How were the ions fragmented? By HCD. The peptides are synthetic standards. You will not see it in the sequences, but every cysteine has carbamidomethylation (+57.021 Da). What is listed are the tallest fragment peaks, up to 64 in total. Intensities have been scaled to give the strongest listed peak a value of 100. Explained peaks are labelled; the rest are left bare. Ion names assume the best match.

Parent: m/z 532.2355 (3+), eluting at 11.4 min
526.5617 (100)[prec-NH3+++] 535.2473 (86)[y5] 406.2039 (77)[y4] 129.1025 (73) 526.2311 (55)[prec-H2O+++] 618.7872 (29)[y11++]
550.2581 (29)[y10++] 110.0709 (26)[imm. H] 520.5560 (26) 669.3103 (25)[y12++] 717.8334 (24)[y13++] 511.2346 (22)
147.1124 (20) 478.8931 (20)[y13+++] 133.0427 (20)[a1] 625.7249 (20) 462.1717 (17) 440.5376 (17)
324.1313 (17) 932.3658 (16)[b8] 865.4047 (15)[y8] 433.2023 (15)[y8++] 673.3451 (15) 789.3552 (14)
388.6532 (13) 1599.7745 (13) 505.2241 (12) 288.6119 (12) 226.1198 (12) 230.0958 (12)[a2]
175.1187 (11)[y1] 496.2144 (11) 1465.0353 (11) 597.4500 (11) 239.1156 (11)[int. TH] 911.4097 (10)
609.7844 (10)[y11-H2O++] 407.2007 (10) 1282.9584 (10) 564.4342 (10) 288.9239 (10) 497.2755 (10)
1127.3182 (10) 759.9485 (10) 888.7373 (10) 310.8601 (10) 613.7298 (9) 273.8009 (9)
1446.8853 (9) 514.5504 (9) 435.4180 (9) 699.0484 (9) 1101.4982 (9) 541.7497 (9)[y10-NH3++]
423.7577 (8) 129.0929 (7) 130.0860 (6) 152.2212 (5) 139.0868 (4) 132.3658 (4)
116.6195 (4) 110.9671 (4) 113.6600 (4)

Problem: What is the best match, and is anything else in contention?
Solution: CPTHSFSDKEGSSR (99%)